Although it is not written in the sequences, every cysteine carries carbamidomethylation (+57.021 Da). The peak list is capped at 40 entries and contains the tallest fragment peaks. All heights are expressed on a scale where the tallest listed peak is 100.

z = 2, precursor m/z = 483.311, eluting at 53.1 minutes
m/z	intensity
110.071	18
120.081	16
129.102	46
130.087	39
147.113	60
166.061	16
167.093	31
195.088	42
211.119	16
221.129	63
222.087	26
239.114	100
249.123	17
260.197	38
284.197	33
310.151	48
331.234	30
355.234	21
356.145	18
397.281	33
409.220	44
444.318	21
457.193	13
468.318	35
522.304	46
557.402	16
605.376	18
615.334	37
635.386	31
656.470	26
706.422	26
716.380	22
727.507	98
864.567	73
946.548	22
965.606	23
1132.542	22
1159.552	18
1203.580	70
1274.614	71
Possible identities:
  THAVIIALK, probability 99%
Modified residues: none
Calculated mass: 964.6070 Da
Intensity explained: 58%
Bonds covered: 8 of 8
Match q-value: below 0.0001
Measured neutral mass: 964.607 Da
Order not shown by the fragments: none
Fragment ions:
110.071 immonium H
129.102 y1-H2O
130.087 y1-NH3
147.113 y1
211.119 a2
239.114 b2
260.197 y2
284.197 int(AVI)
310.151 b3
331.234 y3
397.281 int(AVII)
409.220 b4
444.318 y4
522.304 b5
557.402 y5
635.386 b6
656.470 y6
706.422 b7
727.507 y7
864.567 y8

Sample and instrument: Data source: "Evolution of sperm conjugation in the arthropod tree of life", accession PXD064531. Sample details: organism: Cuerna striata; material: spermatostyles (pooled from several males); extract: SDS-PAGE gel slice, in-gel tryptic digest; fraction: gel slice 4. The peptides result from digestion with trypsin. Acquired on Orbitrap Fusion Lumos.